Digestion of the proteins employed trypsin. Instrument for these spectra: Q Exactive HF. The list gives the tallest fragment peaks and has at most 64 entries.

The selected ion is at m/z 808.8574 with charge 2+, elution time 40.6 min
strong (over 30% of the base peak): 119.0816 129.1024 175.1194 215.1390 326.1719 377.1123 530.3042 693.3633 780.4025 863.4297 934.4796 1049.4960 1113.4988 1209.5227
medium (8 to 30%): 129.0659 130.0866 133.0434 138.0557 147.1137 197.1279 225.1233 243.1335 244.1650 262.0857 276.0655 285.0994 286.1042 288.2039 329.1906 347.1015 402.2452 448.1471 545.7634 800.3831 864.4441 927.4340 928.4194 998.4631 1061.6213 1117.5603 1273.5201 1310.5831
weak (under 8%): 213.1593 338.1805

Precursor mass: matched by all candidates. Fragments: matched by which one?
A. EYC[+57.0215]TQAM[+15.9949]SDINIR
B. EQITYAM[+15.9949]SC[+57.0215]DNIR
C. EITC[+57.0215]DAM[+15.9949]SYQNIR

C, namely EITC[+57.0215]DAM[+15.9949]SYQNIR. Matched b and y ions stand at 3 for A, 3 for B and 11 for C.

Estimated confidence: 99%
Peak assignments: 175.1194 = y1+; 288.2039 = y2+; 402.2452 = y3+; 530.3042 = y4+; 693.3633 = y5+; 780.4025 = y6+; 927.4340 = y7+; 998.4631 = y8+; 1113.4988 = y9+; 1273.5201 = y10+; 243.1335 = b2+; 863.4297 = y7-CH4SO+; 1049.4960 = y9-CH4SO+; 1209.5227 = y10-CH4SO+; 1310.5831 = y11-CH4SO+; 225.1233 = b2-H2O+; 326.1719 = b3-H2O+; 215.1390 = a2+; 262.0857 = int(TC[+57.0215]); 276.0655 = int(C[+57.0215]D); 347.1015 = int(C[+57.0215]DA); 377.1123 = int(TC[+57.0215]D); 448.1471 = int(TC[+57.0215]DA); 133.0434 = imm C(cam)